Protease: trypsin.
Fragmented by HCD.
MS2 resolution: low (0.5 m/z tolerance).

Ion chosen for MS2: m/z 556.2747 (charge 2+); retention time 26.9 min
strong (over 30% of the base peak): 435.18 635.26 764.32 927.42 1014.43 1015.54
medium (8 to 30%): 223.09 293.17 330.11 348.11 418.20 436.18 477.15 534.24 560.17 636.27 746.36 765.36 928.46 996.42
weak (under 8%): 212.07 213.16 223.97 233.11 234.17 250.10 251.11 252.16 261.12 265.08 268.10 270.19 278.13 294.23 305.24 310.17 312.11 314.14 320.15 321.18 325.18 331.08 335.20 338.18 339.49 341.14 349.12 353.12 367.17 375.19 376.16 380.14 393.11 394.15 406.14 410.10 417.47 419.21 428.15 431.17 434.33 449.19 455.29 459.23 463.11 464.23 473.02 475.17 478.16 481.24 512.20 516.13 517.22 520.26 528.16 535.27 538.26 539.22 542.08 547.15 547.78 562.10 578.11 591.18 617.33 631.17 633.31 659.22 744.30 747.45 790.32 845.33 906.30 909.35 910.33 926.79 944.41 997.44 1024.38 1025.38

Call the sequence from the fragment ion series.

The precursor, m/z 556.2747 with charge state 2+, has neutral mass 1110.535 Da.

From a start of water plus a proton (19.018), the y ions read from the C-terminal end:
y2 338.18: +319.16 = tentatively R + Y, order unknown
y3 435.18: +97.00 = P
y4 534.24: +99.06 = V
y5 635.26: +101.02 = T
y6 764.32: +129.06 = E
y7 927.42: +163.10 = Y
y8 1014.43: +87.01 = S
MH+ minus the last y ion: 97.11 = P

b series, read from the N-terminus, beginning at a proton (1.007):
b 348.11: +347.10 = an unread stretch
b 477.15: +129.04 = E
b 578.11: +100.96 = T

The steps fix PSYETVP<gap 319.16>, where a mass stands for residues that they leave open.

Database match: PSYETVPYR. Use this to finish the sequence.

- YR: calculated 319.164, observed 319.16
Its calculated mass is 1110.535 Da, and the precursor gives 1110.535.

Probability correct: 0.99
Matched peaks: {"338.18": "y(2)", "435.18": "y(3)", "534.24": "y(4)", "635.26": "y(5)", "764.32": "y(6)", "927.42": "y(7)", "1014.43": "y(8)", "348.11": "b(3)", "477.15": "b(4)", "578.11": "b(5)", "418.20": "y(3)-NH3", "517.22": "y(4)-NH3", "617.33": "y(5)-H2O", "996.42": "y(8)-H2O", "330.11": "b(3)-H2O", "459.23": "b(4)-H2O", "560.17": "b(5)-H2O", "659.22": "b(6)-H2O", "746.36": "y(6)-H2O or a(7)", "419.21": "y(3)-NH3 iso1", "436.18": "y(3) iso1", "478.16": "b(4) iso1", "535.27": "y(4) iso1", "636.27": "y(5) iso1", "765.36": "y(6) iso1", "928.46": "y(7) iso1", "1015.54": "y(8) iso1"}